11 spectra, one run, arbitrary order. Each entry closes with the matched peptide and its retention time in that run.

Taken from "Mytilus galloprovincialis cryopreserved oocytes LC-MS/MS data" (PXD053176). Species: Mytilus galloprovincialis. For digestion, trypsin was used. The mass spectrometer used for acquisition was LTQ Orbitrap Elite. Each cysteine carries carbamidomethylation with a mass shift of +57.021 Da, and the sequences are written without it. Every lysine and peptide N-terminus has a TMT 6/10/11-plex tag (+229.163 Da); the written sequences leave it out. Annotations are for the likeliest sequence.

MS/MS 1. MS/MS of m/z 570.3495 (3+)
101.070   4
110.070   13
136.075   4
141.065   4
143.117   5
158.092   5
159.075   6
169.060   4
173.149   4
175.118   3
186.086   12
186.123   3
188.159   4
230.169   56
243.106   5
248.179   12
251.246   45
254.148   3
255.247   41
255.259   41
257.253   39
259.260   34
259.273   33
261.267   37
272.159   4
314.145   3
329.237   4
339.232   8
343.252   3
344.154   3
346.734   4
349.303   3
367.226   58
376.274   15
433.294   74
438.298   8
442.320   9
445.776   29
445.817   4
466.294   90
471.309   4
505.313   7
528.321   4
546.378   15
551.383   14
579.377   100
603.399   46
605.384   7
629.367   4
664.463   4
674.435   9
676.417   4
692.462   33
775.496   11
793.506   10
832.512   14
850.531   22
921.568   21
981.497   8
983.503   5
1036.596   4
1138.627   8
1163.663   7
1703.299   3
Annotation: H immonium at 110.070, internal-TG-H2O at 141.065, internal-AN-CO at 158.092, internal-TG at 159.075, internal-AN at 186.086, cleaved tag at 230.169, internal-GAN at 243.106, internal-ITG-H2O at 254.148, internal-ITG at 272.159, internal-GANA at 314.145, a1 at 339.232, internal-TGAN at 344.154, b4++ at 346.734, b1 at 367.226, y1 at 376.274, y2 at 433.294, a2 at 438.298, b2 at 466.294, y3 at 546.378, a3 at 551.383, b3 at 579.377, y4 at 603.399, a4 at 664.463, y5 at 674.435, b4 at 692.462, b5-H2O at 775.496, b5 at 793.506, b6-H2O at 832.512, b6 at 850.531, b7 at 921.568, b10 at 1163.663
Call: HVIITGANAGIGK [99%]
Eluted at 89.7 min

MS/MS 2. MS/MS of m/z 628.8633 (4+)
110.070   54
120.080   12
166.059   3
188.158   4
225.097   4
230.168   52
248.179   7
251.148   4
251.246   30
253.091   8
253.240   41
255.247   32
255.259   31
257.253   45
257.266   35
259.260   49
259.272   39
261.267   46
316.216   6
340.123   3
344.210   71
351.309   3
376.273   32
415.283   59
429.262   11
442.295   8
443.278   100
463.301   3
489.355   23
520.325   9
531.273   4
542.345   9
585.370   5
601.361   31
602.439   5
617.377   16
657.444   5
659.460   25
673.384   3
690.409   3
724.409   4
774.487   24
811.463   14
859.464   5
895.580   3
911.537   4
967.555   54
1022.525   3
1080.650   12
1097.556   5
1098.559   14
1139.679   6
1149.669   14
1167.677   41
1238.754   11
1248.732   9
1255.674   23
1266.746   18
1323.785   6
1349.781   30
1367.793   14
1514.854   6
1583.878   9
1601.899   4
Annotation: H immonium at 110.070, F immonium at 120.080, cleaved tag at 230.168, internal-SHD at 340.123, y1 at 376.273, y2 at 489.355, y3 at 602.439, y4 at 659.460, y10++ at 673.384, y5 at 774.487, y6 at 911.537, b4 at 967.555, b5 at 1080.650, a6 at 1139.679, b6-H2O at 1149.669, b6 at 1167.677, a7 at 1238.754, b7-H2O at 1248.732, b7 at 1266.746, b8-H2O at 1349.781, b8 at 1367.793, b9 at 1514.854, b10-H2O at 1583.878, b10 at 1601.899
Call: KQHDISVTFSHDGLLK [98%]
Eluted at 98.5 min

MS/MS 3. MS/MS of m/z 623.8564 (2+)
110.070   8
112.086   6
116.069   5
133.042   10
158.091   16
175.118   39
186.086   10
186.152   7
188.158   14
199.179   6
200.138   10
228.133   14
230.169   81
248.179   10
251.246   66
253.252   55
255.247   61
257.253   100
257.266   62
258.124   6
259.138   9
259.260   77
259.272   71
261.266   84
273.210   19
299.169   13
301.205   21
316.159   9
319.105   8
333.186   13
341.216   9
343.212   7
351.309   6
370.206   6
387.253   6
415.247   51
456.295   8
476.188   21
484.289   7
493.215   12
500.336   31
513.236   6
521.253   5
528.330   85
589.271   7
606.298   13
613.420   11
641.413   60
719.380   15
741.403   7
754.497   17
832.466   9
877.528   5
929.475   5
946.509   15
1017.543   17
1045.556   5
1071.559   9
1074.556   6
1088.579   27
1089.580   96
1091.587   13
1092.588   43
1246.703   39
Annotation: R-NH3 immonium at 112.086, C(cam) immonium at 133.042, y1-NH3 at 158.091, y1 at 175.118, cleaved tag at 230.169, y2-NH3 at 259.138, a1 at 273.210, b1 at 301.205, y3-NH3 at 316.159, internal-CGT at 319.105, y3 at 333.186, internal-NLI at 341.216, a2 at 387.253, b2 at 415.247, y4-NH3 at 476.188, y4 at 493.215, a3 at 500.336, b3 at 528.330, y5-NH3 at 589.271, y5 at 606.298, a4 at 613.420, b4 at 641.413, y6 at 719.380, b5 at 754.497, y7 at 832.466, y8-NH3 at 929.475, y8 at 946.509, parent at 1246.703
Call: ANLIICGTR [99%]
Eluted at 97.7 min

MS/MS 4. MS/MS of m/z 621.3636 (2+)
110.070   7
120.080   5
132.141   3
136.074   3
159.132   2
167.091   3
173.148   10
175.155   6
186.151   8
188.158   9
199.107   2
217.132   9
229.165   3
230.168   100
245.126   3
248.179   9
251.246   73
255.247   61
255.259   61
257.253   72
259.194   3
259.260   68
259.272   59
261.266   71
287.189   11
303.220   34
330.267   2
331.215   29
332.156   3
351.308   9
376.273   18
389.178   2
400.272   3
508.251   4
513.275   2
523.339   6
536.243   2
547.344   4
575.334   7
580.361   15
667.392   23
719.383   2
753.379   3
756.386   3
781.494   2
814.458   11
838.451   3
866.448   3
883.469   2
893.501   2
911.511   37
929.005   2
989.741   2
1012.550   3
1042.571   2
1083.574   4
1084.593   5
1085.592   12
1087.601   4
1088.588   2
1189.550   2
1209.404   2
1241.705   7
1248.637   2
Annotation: F immonium at 120.080, cleaved tag at 230.168, a1 at 303.220, b1 at 331.215, internal-PFS at 332.156, y1 at 376.273, internal-PFSG at 389.178, a2 at 400.272, y2 at 523.339, internal-PFSGF at 536.243, a3 at 547.344, b3 at 575.334, y3 at 580.361, y4 at 667.392, b5 at 719.383, y5 at 814.458, b6 at 866.448, y6-H2O at 893.501, y6 at 911.511
Call: TPFSGFK [99%]
Eluted at 113.7 min

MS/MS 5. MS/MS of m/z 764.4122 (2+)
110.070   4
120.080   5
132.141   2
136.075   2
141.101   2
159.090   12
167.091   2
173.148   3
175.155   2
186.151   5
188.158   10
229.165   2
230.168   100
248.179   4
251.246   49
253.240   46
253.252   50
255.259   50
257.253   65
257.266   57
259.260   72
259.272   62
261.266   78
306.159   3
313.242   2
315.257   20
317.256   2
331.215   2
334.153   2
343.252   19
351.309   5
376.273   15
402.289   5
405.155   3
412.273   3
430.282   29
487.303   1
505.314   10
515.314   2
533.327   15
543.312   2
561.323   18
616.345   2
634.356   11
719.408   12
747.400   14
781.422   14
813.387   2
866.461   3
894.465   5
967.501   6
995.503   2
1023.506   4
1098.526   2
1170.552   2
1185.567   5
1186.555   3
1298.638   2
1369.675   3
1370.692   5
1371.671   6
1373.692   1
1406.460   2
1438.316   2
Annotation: F immonium at 120.080, W immonium at 159.090, cleaved tag at 230.168, a1 at 315.257, b1 at 343.252, y1 at 376.273, a2 at 402.289, internal-SMW at 405.155, b2-H2O at 412.273, b2 at 430.282, y2-H2O at 487.303, y2 at 505.314, a3 at 533.327, b3-H2O at 543.312, b3 at 561.323, y3-H2O at 616.345, y3 at 634.356, a4 at 719.408, b4 at 747.400, y4 at 781.422, b5 at 894.465, y5 at 967.501, b6 at 1023.506, y7 at 1185.567
Call: LSMWFEEK [99%]
Eluted at 152.4 min

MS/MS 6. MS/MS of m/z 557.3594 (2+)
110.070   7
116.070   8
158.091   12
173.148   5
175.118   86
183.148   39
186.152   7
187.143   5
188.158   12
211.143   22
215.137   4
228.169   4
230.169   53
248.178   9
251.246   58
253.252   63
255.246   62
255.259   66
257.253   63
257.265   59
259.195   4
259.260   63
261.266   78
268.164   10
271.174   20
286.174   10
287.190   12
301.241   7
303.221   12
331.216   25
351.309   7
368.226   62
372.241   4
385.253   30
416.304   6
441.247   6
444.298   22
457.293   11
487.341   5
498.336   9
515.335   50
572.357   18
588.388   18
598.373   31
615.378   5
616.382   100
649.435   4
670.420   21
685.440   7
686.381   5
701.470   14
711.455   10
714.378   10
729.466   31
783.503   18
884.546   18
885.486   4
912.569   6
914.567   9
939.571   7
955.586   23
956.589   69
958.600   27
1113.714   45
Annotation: y1-NH3 at 158.091, y1 at 175.118, cleaved tag at 230.169, internal-LAT-H2O at 268.164, y2-NH3 at 271.174, internal-LAT at 286.174, a1 at 303.221, b1 at 331.216, y3-NH3 at 368.226, y3 at 385.253, a2 at 416.304, b2 at 444.298, a3 at 487.341, y4 at 498.336, b3 at 515.335, a4 at 588.388, b4-H2O at 598.373, b4 at 616.382, y6 at 670.420, a5 at 701.470, b5-H2O at 711.455, b5 at 729.466, y7 at 783.503, parent at 1113.714
Call: TLATIPIR [99%]
Eluted at 106.3 min

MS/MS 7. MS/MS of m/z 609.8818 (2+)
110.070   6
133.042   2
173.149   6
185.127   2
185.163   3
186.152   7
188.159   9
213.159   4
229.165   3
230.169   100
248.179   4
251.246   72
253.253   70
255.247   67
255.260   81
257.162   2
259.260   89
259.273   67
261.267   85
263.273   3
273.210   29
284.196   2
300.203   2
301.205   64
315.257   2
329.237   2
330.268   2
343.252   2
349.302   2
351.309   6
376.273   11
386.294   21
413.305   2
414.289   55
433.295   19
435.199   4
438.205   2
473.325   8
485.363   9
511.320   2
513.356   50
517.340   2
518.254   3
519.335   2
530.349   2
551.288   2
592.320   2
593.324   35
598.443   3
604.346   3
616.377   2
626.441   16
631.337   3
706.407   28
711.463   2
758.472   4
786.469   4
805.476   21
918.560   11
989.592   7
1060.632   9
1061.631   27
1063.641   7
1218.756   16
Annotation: C(cam) immonium at 133.042, cleaved tag at 230.169, a1 at 273.210, b1 at 301.205, y1 at 376.273, a2 at 386.294, b2 at 414.289, y2 at 433.295, a3 at 485.363, b3 at 513.356, y3 at 593.324, a4 at 598.443, b4 at 626.441, y4 at 706.407, a5 at 758.472, b5 at 786.469, y5 at 805.476, y6 at 918.560, parent at 1218.756
Call: AIVICGK [99%]
Eluted at 99.1 min

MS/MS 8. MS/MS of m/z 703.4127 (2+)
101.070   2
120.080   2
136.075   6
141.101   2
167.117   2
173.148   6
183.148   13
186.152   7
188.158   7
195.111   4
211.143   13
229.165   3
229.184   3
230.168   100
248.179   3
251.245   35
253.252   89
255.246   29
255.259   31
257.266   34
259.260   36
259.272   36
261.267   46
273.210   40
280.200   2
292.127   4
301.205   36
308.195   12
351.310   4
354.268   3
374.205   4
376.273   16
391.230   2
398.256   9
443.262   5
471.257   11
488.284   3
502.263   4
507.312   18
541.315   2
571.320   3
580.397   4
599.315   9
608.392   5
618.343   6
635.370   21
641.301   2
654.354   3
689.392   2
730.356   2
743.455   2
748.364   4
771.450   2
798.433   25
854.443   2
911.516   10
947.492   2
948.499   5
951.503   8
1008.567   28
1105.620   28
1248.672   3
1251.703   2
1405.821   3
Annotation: Q immonium at 101.070, Y immonium at 136.075, cleaved tag at 230.168, a1 at 273.210, b1 at 301.205, internal-PPL at 308.195, internal-PLY at 374.205, y1 at 376.273, b2 at 398.256, internal-PPLY at 471.257, internal-PLYQ at 502.263, y2 at 507.312, a4 at 580.397, internal-PPLYQ at 599.315, b4 at 608.392, y3-NH3 at 618.343, y3 at 635.370, internal-PPLYQM at 730.356, a5 at 743.455, b5 at 771.450, y4 at 798.433, y5 at 911.516, y6 at 1008.567, y7 at 1105.620, parent at 1405.821
Call: APPLYQMK [99%]
Eluted at 107.7 min

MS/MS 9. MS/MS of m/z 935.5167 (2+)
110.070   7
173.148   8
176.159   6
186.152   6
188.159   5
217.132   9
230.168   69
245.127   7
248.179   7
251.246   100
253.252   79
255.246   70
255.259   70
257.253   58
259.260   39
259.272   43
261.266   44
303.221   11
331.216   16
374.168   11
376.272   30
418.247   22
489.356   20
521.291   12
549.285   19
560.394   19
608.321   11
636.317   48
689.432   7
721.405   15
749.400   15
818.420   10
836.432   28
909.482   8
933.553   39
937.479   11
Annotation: cleaved tag at 230.168, a1 at 303.221, b1 at 331.216, internal-PFE at 374.168, y1 at 376.272, b2 at 418.247, y2 at 489.356, a3 at 521.291, b3 at 549.285, y3 at 560.394, a4 at 608.321, b4 at 636.317, y4 at 689.432, a5 at 721.405, b5 at 749.400, b6-H2O at 818.420, b6 at 836.432, a7 at 909.482, y6 at 933.553, b7 at 937.479
Call: TSMSISTPFEALK [99%]
Eluted at 146.9 min

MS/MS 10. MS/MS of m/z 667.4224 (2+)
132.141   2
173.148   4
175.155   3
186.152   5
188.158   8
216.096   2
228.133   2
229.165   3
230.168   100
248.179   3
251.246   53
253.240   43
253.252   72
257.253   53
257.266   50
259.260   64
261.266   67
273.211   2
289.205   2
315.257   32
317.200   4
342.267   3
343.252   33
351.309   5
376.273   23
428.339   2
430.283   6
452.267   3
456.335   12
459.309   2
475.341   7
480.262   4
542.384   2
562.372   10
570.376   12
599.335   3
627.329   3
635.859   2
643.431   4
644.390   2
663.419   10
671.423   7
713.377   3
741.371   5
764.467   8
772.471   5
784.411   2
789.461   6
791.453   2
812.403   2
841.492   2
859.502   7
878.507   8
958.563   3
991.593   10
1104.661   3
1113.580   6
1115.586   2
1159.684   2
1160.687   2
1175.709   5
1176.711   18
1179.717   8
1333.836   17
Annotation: cleaved tag at 230.168, a1 at 315.257, b1 at 343.252, y1 at 376.273, a2 at 428.339, b2 at 456.335, y2 at 475.341, a3 at 542.384, y3 at 562.372, b3 at 570.376, a4 at 643.431, y4 at 663.419, b4 at 671.423, y5 at 764.467, b5 at 772.471, b6-H2O at 841.492, b6 at 859.502, y6 at 878.507, b7 at 958.563, y7 at 991.593, parent at 1333.836
Call: ILNTTSVK [99%]
Eluted at 99.2 min

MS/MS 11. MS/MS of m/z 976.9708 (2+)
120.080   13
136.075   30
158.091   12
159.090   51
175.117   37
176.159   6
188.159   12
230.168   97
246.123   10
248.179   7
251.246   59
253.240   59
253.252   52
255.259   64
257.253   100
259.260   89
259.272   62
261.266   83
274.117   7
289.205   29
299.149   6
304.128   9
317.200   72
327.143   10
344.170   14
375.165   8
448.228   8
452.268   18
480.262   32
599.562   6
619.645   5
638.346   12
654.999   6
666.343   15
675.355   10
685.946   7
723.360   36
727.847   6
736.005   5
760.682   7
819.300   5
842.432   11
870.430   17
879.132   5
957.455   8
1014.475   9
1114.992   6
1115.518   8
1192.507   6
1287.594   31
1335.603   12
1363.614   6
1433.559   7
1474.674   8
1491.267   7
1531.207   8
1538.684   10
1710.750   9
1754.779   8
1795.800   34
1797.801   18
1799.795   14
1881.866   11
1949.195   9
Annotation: F immonium at 120.080, Y immonium at 136.075, y1-NH3 at 158.091, W immonium at 159.090, y1 at 175.117, cleaved tag at 230.168, a1 at 289.205, b1 at 317.200, y2-NH3 at 344.170, y3 at 448.228, a2 at 452.268, b2 at 480.262, a3 at 638.346, b3 at 666.343, y6 at 675.355, b4 at 723.360, a5 at 842.432, b5 at 870.430, b6 at 957.455, b7 at 1014.475, b8 at 1115.518, y12 at 1287.594, b10 at 1335.603
Call: SYWGFSGTYGVASWR [99%]
Eluted at 155.3 min